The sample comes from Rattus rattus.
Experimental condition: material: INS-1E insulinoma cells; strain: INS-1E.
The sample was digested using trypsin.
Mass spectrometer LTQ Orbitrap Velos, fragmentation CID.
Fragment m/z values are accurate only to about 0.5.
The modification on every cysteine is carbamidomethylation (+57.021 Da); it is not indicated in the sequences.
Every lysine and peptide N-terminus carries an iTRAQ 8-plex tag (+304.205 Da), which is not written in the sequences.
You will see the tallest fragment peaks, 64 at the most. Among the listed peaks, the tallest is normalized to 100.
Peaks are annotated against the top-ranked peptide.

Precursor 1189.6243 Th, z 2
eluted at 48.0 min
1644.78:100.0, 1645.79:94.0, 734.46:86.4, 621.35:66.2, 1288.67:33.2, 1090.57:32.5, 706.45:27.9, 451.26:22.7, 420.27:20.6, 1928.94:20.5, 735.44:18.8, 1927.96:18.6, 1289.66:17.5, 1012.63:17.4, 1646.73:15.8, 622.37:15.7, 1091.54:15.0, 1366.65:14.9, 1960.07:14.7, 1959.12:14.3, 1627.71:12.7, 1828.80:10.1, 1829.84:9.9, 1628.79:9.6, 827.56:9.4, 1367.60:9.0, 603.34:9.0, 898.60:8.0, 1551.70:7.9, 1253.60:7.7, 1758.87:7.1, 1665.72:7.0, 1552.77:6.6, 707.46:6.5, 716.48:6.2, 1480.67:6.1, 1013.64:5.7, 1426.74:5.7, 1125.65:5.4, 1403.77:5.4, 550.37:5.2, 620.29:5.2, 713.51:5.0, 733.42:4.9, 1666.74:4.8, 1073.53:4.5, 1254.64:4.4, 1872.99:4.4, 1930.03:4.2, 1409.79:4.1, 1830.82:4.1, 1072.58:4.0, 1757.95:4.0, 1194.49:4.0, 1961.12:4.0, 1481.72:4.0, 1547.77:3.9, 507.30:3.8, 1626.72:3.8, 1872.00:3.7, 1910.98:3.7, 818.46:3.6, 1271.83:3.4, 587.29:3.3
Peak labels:
451.26	y1 +K
550.37	y2 +V
713.51	y3 +Y
827.56	y4 +N
898.60	y5 +A
1012.63	y6 +N
1125.65	y7 +I
1288.67	y8 +Y
1403.77	y9 +D
1547.77	y11 +GS
1644.78	y12 +P
1757.95	y13 +I
1872.00	y14 +N
1959.12	y15 +S
420.27	b1 +D
507.30	b2 +S
621.35	b3 +N
734.46	b4 +I
1090.57	b8
1253.60	b9 +Y
1366.65	b10 +I
1480.67	b11 +N
1551.70	b12 +A
1665.72	b13 +N
1828.80	b14 +Y
1927.96	b15 +V
1271.83	y8-NH3
603.34	b3-H2O
716.48	b4-H2O
1072.58	b8-H2O
1073.53	b8-NH3
1910.98	b15-NH3
706.45	a4
622.37	b3 isotope
735.44	b4 isotope
1013.64	y6 isotope
1091.54	b8 isotope
1254.64	b9 isotope
1289.66	y8 isotope
1367.60	b10 isotope
1481.72	b11 isotope
1552.77	b12 isotope
1645.79	y12 isotope
1666.74	b13 isotope
1829.84	b14 isotope
1872.99	y14 isotope
1928.94	b15 isotope
1960.07	y15 isotope
Proposed peptide: DSNIPGSDYINANYVK
Assignment confidence: confident
Other contenders: none
Chemical formula: C91[13C]14H164N26[15N]2O34; Precursor error: -1.5 ppm; Cleavages seen: 14 of 15; Precursor neutral mass: 2377.234 Da; Stretches of unproven order: G6-S7